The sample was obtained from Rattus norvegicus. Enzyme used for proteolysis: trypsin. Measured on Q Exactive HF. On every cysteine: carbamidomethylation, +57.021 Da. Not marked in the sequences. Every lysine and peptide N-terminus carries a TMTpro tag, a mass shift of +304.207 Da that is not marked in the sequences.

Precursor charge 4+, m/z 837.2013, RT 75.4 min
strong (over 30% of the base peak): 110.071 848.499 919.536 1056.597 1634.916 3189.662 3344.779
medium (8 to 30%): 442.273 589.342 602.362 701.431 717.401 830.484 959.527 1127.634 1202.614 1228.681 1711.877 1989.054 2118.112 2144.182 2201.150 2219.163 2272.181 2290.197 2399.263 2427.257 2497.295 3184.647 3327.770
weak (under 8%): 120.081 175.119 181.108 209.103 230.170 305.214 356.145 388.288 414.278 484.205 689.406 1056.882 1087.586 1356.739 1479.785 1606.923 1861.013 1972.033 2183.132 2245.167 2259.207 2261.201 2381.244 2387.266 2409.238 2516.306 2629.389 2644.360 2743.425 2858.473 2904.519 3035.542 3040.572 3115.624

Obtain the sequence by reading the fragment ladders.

Neutral mass 3344.776 Da (precursor m/z 837.2013, 4+).

We read the y series from the C-terminus, starting from water plus a proton (19.018):
y1 175.119: +156.101 = R
y 602.362: +427.243 = a stretch of undetermined residues
y 701.431: +99.069 = V
y 848.499: +147.068 = F
y 919.536: +71.037 = A
y 1056.597: +137.061 = H
y 1127.634: +71.037 = A
y 1228.681: +101.047 = T
y 1356.739: +128.058 = Q
y 1711.877: +355.138 = a stretch of undetermined residues
y 2144.182: +432.305 = K(+304.21)
y 2259.207: +115.025 = D
y 2387.266: +128.059 = Q
y 2516.306: +129.040 = E
y 2629.389: +113.083 = L/I
y 2904.519: +275.130 = a mass that would fit F + Q
Delta (MH+ - last y): 441.26 = H with the terminal +304.21

b-ion series, N-terminus onward, starting at 1.007 (a proton):
b1 442.273: +441.266 = H with the terminal +304.21
b2 589.342: +147.069 = F
b3 717.401: +128.059 = Q
b4 830.484: +113.083 = L/I
b5 959.527: +129.043 = E
b6 1087.586: +128.059 = Q
b7 1202.614: +115.028 = D
b8 1634.916: +432.302 = K(+304.21)
b10 1861.013: +226.097 = a mass that would fit E + P
b12 2118.112: +257.099 = a mass that would fit A + W, or C(+57.02) + P, or E + Q
b13 2219.163: +101.051 = T
b14 2290.197: +71.034 = A
b15 2427.257: +137.060 = H
b 2858.473: +431.216 = a stretch of undetermined residues

From b 1861.013, y 1356.739 and the neutral mass: 129.04 = E
From b 2858.473, y 602.362 and the neutral mass: 114.04 = N
From b 2858.473, y 175.119 and the neutral mass: 313.20 = a stretch of undetermined residues

Partial sequence: HFQLEQDK[gap 226.097]EQTAHAFVN[gap 313.20]R. Read L as L or I.

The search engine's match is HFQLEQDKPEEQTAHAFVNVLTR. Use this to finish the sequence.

The gap of 226.097 is PE, calculated 226.095.
The gap of 313.20 is VLT, calculated 313.200.
Peptide mass: 3344.776 Da (calculated).

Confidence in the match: 99%
Peak identities: 175.12 y1; 602.36 y5; 701.43 y6; 848.50 y7; 919.54 y8; 1056.60 y9; 1127.63 y10; 1228.68 y11; 1356.74 y12; 1711.88 y15; 2144.18 y16; 2259.21 y17; 2387.27 y18; 2516.31 y19; 2629.39 y20; 2904.52 y22; 442.27 b1; 589.34 b2; 717.40 b3; 830.48 b4; 959.53 b5; 1087.59 b6; 1202.61 b7; 1634.92 b8; 1861.01 b10; 2118.11 b12; 2219.16 b13; 2290.20 b14; 2427.26 b15; 2858.47 b19; 1972.03 b11-H2O; 2201.15 b13-H2O; 2272.18 b14-H2O; 2409.24 b15-H2O; 414.28 a1; 689.41 a3; 1606.92 a8; 2399.26 a15; 181.11 internal-AH-CO; 209.10 internal-AH; 356.15 internal-PEE; 484.21 internal-PEEQ; 110.07 imm. H; 120.08 imm. F; 305.21 tag ion